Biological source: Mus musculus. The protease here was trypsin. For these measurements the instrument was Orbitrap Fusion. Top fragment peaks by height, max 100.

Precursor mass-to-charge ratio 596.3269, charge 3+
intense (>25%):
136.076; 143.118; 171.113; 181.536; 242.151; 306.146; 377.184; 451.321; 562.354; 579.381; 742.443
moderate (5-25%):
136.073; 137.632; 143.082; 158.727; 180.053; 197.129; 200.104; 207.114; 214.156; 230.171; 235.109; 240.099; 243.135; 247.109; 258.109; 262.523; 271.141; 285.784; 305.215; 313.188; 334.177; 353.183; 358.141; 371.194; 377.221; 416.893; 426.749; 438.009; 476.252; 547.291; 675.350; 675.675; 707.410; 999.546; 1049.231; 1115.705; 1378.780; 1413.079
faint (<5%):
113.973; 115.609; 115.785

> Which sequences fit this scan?
VAAYAAQLEQYQK[TMTpro]
How sure: 99%

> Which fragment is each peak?
| m/z | ion |
|---|---|
| 136.076 | imm. Y |
| 143.082 | int(AA) |
| 143.118 | a(2) |
| 171.113 | b(2) |
| 200.104 | int(AQ) |
| 207.114 | int(AY-28) |
| 214.156 | a(3) |
| 235.109 | int(AY) |
| 240.099 | int(EQ-18) |
| 242.151 | b(3) |
| 243.135 | int(LE) |
| 258.109 | int(EQ) |
| 271.141 | int(AAQ) |
| 305.215 | cleaved tag |
| 306.146 | int(AAY) |
| 313.188 | int(AQL) |
| 353.183 | int(QLE-18) |
| 371.194 | int(QLE) |
| 377.184 | int(AAYA) |
| 451.321 | y(1) |
| 476.252 | b(5) |
| 547.291 | b(6) |
| 562.354 | y(2)-17 |
| 579.381 | y(2) |
| 675.350 | b(7) |
| 742.443 | y(3) |
| 999.546 | y(5) |

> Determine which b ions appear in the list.
b2, b3, b5, b6 and b7.

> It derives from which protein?
Beta-soluble NSF attachment protein (Napb, P28663), residues 168 to 180.